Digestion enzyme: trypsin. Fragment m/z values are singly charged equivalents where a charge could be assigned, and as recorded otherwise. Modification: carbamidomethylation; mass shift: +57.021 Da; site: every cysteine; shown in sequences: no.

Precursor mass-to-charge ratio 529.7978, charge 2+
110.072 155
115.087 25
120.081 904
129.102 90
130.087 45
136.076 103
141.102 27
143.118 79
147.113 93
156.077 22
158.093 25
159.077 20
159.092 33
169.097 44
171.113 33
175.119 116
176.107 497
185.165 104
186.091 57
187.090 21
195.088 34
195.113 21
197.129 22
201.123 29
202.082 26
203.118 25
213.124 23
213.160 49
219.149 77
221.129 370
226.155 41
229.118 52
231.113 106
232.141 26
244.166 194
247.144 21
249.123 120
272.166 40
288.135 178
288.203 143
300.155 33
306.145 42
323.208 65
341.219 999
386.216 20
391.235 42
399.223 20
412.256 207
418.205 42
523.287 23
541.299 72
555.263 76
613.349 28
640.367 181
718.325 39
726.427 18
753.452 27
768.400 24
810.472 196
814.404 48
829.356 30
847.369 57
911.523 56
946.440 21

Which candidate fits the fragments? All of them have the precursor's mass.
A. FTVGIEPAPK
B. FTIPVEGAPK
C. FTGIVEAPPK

Answer: C (FTGIVEAPPK).

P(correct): 99%
Fragment assignments:
  120.081 Imm-F
  129.102 y_1-H2O
  130.087 y_1-NH3
  141.102 internal AP-CO
  143.118 internal GI-CO
  147.113 y_1
  159.077 internal TG
  169.097 internal AP
  171.113 internal GI
  185.165 internal IV-CO
  195.113 internal PP
  201.123 internal VE-CO
  213.160 internal IV
  221.129 a_2
  226.155 y_2-H2O
  229.118 internal VE
  231.113 b_2-H2O
  244.166 y_2
  249.123 b_2
  288.135 b_3-H2O
  300.155 internal VEA
  306.145 b_3
  323.208 y_3-H2O
  341.219 y_3
  399.223 internal GIVE
  412.256 y_4
  523.287 y_5-H2O
  541.299 y_5
  640.367 y_6
  753.452 y_7
  810.472 y_8
  911.523 y_9